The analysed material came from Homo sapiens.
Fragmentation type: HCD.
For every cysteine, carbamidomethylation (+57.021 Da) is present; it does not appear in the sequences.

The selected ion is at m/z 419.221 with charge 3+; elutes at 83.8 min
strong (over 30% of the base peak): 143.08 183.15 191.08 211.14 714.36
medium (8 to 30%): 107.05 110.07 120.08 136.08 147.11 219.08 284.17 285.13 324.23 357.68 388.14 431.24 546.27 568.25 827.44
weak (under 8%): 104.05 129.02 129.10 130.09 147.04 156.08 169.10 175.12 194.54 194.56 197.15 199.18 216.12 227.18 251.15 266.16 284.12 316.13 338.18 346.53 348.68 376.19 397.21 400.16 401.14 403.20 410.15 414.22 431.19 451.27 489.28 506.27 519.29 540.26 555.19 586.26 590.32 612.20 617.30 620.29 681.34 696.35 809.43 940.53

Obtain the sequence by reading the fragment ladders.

With m/z 419.221 and charge 3+, the precursor has a neutral mass of 1254.641 Da.

We read the y series from the C-terminus, starting from water plus a proton (19.018):
y1 147.11: +128.09 = K
y2 284.17: +137.06 = H
y3 431.24: +147.07 = F
y4 546.27: +115.03 = D
y5 617.30: +71.03 = A
y6 714.36: +97.06 = P
y7 827.44: +113.08 = L/I
y8 940.53: +113.09 = L/I
Step from the last y ion to MH+: 315.12 = maybe E + W; order not shown

b fragments, read from the N-terminus, starting with one proton (1.007):
b2 219.08: +218.07 = maybe A + M(+15.99), or M + S; order not shown
b3 316.13: +97.05 = P

That gives [218.07 Da]PLLPADFHK; these steps do not settle the rest. L stands for leucine or isoleucine, which have the same mass.

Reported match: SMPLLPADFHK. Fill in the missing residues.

218.07 Da is SM, whose residues add up to 218.073.
Calculated mass 1254.643 Da; observed 1254.641 Da.

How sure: very high
Matched peaks: 104.05 is immonium M; 110.07 is immonium H; 120.08 is immonium F; 129.10 is y1-18; 130.09 is y1-17; 147.11 is y1; 191.08 is a2; 216.12 is y3^2+; 219.08 is b2; 266.16 is y2-18; 284.12 is internal PAD; 284.17 is y2; 316.13 is b3; 324.23 is internal PLL; 346.53 is y9^3+; 348.68 is y6-18^2+; 357.68 is y6^2+; 397.21 is internal LPAD; 400.16 is internal DFH; 414.22 is y7^2+; 431.19 is internal PADF; 431.24 is y3; 519.29 is y9^2+; 546.27 is y4; 568.25 is internal PADFH; 617.30 is y5; 696.35 is y6-18; 714.36 is y6; 809.43 is y7-18; 827.44 is y7; 940.53 is y8